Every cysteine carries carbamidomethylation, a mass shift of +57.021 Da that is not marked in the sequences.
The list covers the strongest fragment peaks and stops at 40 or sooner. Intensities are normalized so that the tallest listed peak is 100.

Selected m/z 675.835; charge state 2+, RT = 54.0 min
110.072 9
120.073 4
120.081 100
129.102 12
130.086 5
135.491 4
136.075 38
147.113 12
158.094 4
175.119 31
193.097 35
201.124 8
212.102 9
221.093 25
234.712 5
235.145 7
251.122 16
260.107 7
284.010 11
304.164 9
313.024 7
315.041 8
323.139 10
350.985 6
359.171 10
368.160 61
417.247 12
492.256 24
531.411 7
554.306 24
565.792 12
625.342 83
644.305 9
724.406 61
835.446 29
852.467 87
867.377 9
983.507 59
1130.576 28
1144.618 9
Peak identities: 175.119 = y(1) +R, 304.164 = y(2) +E, 417.247 = y(3) +L, 554.306 = y(4) +H, 625.342 = y(5) +A, 724.406 = y(6) +V, 852.467 = y(7) +Q, 983.507 = y(8) +M, 492.256 = y(8)(2+), 1130.576 = y(9) +F, 565.792 = y(9)(2+), 221.093 = b(2) +GY, 368.160 = b(3) +F, 158.094 = y(1)-17, 835.446 = y(7)-17, 193.097 = a(2), 260.107 = internal MQ, 110.072 = imm H, 120.081 = imm F, 136.075 = imm Y
Peptide: GYFMQVAHLER
Assignment confidence: very strong
Lower-ranked matches: none found
Modifications: none; Calculated monoisotopic mass: 1349.6550 Da; Source protein: ATP-dependent RNA helicase DHX15 (DHX15, O43143); Order not shown by the fragments: G1-Y2

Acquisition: Organism of origin: Homo sapiens. How were the ions fragmented? By HCD.